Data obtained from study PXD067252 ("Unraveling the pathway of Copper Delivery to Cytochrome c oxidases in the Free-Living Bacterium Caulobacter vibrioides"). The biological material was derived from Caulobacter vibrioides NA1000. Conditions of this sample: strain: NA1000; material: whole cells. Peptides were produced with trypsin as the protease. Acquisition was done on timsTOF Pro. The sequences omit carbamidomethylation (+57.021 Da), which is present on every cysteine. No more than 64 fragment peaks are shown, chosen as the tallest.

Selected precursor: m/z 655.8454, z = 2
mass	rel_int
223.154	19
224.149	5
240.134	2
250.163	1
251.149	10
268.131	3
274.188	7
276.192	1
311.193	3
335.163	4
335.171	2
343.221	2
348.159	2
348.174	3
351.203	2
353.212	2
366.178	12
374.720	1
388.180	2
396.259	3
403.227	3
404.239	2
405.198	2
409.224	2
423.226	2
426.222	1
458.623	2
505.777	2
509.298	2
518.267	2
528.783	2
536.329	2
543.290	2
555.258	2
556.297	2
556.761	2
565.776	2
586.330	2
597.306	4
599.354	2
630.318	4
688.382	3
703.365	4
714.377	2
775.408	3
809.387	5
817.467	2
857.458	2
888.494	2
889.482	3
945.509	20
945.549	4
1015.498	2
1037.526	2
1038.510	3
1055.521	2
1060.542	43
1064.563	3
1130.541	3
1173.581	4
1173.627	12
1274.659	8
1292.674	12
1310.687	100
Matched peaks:
- y2, 274.188
- y3, 403.227
- y5, 688.382
- y6, 775.408
- y7, 888.494
- y8, 945.509
- y9, 1060.542
- y10, 1173.627
- b2, 251.149
- b3, 366.178
- b7, 809.387
- b7^2, 405.198
- b5-H2O, 518.267
- a2, 223.154
- parent, 1310.687
Possible sequences:
1. HLN(deam)GLSWVEVR	near certain
Theoretical neutral mass: 1309.6779 Da
Error: -1.2 ppm
Organism: Caulobacter vibrioides
Observed mass: 1309.676 Da
Order not fixed by the main ion series: V10-R11